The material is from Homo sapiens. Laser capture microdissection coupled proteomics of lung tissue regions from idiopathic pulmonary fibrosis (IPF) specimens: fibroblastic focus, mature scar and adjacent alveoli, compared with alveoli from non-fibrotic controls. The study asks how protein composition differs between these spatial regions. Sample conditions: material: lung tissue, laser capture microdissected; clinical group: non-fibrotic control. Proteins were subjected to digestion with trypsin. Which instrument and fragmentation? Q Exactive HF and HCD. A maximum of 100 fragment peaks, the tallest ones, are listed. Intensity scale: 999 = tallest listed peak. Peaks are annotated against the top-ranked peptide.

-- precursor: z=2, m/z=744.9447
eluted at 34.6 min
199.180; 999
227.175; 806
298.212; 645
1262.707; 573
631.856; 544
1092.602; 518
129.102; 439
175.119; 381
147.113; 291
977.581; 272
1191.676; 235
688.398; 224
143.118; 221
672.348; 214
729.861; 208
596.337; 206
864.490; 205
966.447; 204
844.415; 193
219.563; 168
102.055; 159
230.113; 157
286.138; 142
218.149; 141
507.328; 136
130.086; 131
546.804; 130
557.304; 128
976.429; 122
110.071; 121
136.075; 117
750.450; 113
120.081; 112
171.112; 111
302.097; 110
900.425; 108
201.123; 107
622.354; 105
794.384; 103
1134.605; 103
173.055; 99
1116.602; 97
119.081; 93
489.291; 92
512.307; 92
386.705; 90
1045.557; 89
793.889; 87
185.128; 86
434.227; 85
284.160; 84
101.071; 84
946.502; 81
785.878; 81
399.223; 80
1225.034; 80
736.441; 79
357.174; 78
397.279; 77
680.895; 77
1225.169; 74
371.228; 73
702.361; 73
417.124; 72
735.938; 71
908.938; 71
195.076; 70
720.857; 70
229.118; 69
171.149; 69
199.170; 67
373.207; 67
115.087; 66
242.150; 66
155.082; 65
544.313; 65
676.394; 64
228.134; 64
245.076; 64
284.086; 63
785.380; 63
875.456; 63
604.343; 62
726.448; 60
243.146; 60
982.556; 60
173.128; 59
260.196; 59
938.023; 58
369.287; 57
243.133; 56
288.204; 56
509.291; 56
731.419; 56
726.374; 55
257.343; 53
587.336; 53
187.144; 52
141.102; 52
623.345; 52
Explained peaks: 120.08: immonium F | 129.10: y1-H2O | 130.09: y1-NH3 | 143.12: AV-CO internal | 147.11: y1 | 171.11: AV internal | 185.13: IA internal | 199.18: a2 | 201.12: y2-NH3 | 218.15: y2 | 227.18: b2 | 228.13: IN internal | 229.12: DI internal | 243.15: NK internal | 286.14: AVD internal | 298.21: b3 | 369.29: a4 | 397.28: b4 | 399.22: IAVD internal | 489.29: y8++ | 507.33: y4 | 512.31: b5 | 546.80: y9++ | 587.34: y10-H2O++ | 596.34: y10++ | 604.34: y5-H2O | 622.35: y5 | 623.35: y11-NH3++ | 631.86: y11++ | 688.40: y12++ | 735.94: precursor-H2O++ | 736.44: precursor-H2O++ 13C | 750.45: y6 | 864.49: y7 | 977.58: y8 | 982.56: b9 | 1092.60: y9 | 1191.68: y10 | 1262.71: y11
Call: IIAVDINKDK[Methyl]FAK (prob. 90%)
Mods: methylation on K10; Theoretical neutral mass: 1487.8712 Da; Mass error: +2.5 ppm; Explained intensity: 60%; Bonds covered: 11 of 12; Neutral mass: 1487.875 Da